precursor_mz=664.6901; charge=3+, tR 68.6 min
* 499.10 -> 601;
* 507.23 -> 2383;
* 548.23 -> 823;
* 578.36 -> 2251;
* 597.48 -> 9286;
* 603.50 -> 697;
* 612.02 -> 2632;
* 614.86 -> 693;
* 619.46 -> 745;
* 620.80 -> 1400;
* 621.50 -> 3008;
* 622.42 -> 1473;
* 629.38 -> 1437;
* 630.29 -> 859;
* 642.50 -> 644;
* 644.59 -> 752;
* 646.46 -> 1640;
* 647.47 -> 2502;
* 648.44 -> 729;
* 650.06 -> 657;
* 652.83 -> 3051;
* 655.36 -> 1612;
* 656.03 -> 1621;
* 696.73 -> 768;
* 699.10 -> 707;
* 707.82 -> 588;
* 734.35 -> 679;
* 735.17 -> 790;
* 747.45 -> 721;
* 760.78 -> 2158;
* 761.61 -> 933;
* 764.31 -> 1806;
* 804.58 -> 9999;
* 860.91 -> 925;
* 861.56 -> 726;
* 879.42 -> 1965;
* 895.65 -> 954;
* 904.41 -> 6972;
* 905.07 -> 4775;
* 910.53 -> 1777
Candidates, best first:
* LASLSEK[+6.0201]PPAIDWAYYR[+6.0201], probability 0.99
PTMs: a heavy SILAC label on K7 and a heavy SILAC label on R17
Elemental formula: C81[13C]12H138N22O26
Cleavages seen: 9 of 16
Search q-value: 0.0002
Source protein: ATP synthase peripheral stalk subunit d, mitochondrial (Atp5pd, Q9DCX2)
Precursor neutral mass: 1991.048 Da
Explained peaks: 507.23 y3 | 578.36 y4 | 764.31 y5 | 879.42 y6 | 629.38 y10^2 | 760.78 y12^2 | 804.58 y13^2 | 860.91 y14^2 | 904.41 y15^2 | 614.86 b12^2 | 707.82 b13^2 | 895.65 y15-18^2

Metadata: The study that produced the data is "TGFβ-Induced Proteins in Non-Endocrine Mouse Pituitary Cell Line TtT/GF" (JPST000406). This one is from Mus musculus. Sample details: strain: TtT/GF; material: cultured cells; silac mix: vehicle (light) and TGFβ (heavy); fraction: fraction 12. Enzyme used for proteolysis: trypsin. The spectra were recorded on LTQ Orbitrap. The fragment scans are low resolution (about ±0.5 m/z).